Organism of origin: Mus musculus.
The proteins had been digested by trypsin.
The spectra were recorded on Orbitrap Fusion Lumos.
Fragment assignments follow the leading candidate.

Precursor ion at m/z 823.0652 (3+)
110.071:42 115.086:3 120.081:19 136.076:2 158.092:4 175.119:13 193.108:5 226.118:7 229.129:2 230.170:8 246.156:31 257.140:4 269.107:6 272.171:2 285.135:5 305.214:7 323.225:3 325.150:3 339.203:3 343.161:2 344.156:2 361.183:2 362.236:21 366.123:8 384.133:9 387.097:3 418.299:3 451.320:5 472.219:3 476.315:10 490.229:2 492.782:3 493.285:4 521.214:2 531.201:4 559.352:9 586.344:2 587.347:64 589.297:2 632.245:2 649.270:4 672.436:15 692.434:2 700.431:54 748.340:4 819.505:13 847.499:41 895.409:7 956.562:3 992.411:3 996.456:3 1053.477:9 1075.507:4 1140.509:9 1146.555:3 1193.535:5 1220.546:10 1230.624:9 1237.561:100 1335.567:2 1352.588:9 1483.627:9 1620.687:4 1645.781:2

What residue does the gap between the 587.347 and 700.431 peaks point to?
Measured gap 113.084 versus residue mass 113.084: a match to leucine or isoleucine (L/I).

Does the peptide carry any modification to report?
Modified: yes (a TMTpro tag on the N-terminus and carbamidomethylation on C16).

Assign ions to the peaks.
175.119 y1 +R
246.156 y2 +A
361.183 y3 +D
521.214 y4 +C(cam)
649.270 y5 +Q
748.340 y6 +V
895.409 y7 +F
996.456 y8 +T
1053.477 y9 +G
1140.509 y10 +S
1237.561 y11 +P
1352.588 y12 +D
1483.627 y13 +M
1620.687 y14 +H
362.236 b1 +(tmtpro)-G
587.347 b3 +PQ
700.431 b4 +L
847.499 b5 +F
492.782 b6(2+) +H
1230.624 b8 +MD
158.092 y1-17
229.129 y2-17
344.156 y3-17
632.245 y5-17
1220.546 y11-17
1335.567 y12-17
559.352 a3
672.436 a4
819.505 a5
226.118 internal-PQ
257.140 internal-FH-28
269.107 internal-HM
285.135 internal-FH
339.203 internal-PQL
343.161 internal-PSGT
384.133 internal-HMD
490.229 internal-PSGTF
531.201 internal-FHMD
589.297 internal-PSGTFV
110.071 immonium H
120.081 immonium F
305.214 cleaved tag

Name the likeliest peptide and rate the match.
#1 (tmtpro)-GPQLFHMDPSGTFVQC(cam)DAR (confidence 99%)

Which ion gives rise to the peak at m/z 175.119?
m/z: 175.119 | Ion: y1 | Description: the last residue (R), charge 1+

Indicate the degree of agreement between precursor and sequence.
Compared with the calculated m/z (823.0654), the error amounts to -0.3 ppm.

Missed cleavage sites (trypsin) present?
No, none.

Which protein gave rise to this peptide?
Proteasome subunit alpha type-5 (Psma5, Q9Z2U1), residues 150 to 168.